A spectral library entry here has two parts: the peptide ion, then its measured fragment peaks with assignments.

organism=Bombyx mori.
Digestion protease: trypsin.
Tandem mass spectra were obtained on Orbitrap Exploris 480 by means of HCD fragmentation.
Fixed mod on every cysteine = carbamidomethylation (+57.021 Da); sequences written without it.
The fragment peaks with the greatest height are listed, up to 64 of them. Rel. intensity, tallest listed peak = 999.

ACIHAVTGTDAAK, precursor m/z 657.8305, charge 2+
147.114 | 746 [y1]
166.063 | 73
175.120 | 79
181.110 | 74 [int(HA-CO)]
200.140 | 84 [y2-H2O]
204.081 | 180 [a2]
209.105 | 288 [int(HA)]
215.050 | 204
218.151 | 422 [y2]
223.157 | 135 [int(IH-CO)]
232.077 | 999 [b2]
248.162 | 77
251.152 | 165 [int(IH)]
254.151 | 155
256.095 | 44
289.189 | 431 [y3]
291.152 | 56
308.173 | 114 [int(HAV)]
322.191 | 96 [int(IHA)]
345.163 | 110 [b3]
375.154 | 118 [int(TGTD)]
404.217 | 116 [y4]
411.183 | 49 [int(CIH)]
428.181 | 45
446.190 | 67
454.227 | 248 [a4]
458.300 | 164
459.303 | 323
476.751 | 51 [y10-H2O²⁺]
482.221 | 518 [b4]
485.755 | 561 [y10²⁺]
499.221 | 54
504.735 | 54 [b10-H2O²⁺]
505.262 | 61 [y5]
513.740 | 106 [b10²⁺]
517.231 | 75
525.265 | 179 [a5]
527.252 | 50
542.298 | 82 [y11²⁺]
545.261 | 45 [y6-NH3]
553.259 | 592 [b5]
562.287 | 231 [y6]
598.285 | 44
616.304 | 51
622.312 | 92 [y12²⁺]
624.336 | 59 [a6]
652.327 | 380 [b6]
663.336 | 546 [y7]
682.322 | 164
735.365 | 77 [b7-H2O]
753.368 | 243
762.404 | 660 [y8]
810.396 | 48 [b8]
815.422 | 56
824.393 | 89
833.442 | 963 [y9]
893.431 | 48 [b9-H2O]
911.457 | 59
952.498 | 73 [y10-H2O]
970.503 | 630 [y10]
1026.473 | 332 [b10]
1083.590 | 128 [y11]
1097.512 | 172 [b11]
1168.551 | 112 [b12]
Match probability: 0.99